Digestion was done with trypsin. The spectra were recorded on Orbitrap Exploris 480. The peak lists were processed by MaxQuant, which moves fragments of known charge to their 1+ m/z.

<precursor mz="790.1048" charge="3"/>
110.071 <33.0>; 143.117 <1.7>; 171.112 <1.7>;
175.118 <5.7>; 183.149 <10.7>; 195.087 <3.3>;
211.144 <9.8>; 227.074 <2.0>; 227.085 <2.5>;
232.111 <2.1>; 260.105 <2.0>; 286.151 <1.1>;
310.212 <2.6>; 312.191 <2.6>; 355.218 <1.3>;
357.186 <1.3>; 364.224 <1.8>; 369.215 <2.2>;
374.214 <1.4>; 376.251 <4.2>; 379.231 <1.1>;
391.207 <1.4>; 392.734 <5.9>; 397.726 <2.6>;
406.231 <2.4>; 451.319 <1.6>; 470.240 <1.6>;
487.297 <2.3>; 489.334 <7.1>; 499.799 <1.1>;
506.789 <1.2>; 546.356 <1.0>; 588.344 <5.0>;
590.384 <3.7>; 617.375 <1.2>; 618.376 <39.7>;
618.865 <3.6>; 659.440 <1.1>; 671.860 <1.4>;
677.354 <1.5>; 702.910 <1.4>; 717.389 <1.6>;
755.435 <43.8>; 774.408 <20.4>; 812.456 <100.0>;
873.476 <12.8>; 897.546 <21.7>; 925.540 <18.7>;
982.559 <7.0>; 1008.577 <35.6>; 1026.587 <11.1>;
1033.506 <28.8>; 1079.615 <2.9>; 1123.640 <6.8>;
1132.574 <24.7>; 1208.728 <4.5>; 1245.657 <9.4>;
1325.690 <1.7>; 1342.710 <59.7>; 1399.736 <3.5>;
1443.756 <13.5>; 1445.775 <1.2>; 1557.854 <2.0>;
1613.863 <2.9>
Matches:
1. (tmtpro)-ALEHGITPIVC(cam)VGETLAQR: 99%
Elemental formula: C97[13C]7H175N27[15N]2O31S | Explained intensity: 92% | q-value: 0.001 | Precursor neutral mass: 2367.293 Da | Order taken from the database: A17-Q18
Ion assignments: 110.071 (immonium H), 143.117 (int GI-CO), 171.112 (int GI), 175.118 (y1), 183.149 (int PI-CO), 195.087 (int HG), 211.144 (int PI), 232.111 (int VC(cam)-CO), 260.105 (int VC(cam)), 286.151 (y2-NH3), 310.212 (int PIV), 312.191 (int ITP), 357.186 (y3-NH3), 369.215 (b4-H2O 2+), 374.214 (y3), 376.251 (b1), 397.726 (b5-H2O 2+), 470.240 (int PIVC(cam)), 487.297 (y4), 489.334 (b2), 588.344 (y5), 590.384 (a3), 618.376 (b3), 618.865 (b9 2+), 671.860 (y12 2+), 717.389 (y6), 755.435 (b4), 774.408 (y7), 812.456 (b5), 873.476 (y8), 897.546 (a6), 925.540 (b6), 1008.577 (b7-H2O), 1026.587 (b7), 1033.506 (y9), 1123.640 (b8), 1132.574 (y10), 1245.657 (y11), 1325.690 (y12-NH3), 1342.710 (y12), 1443.756 (y13), 1613.863 (y15)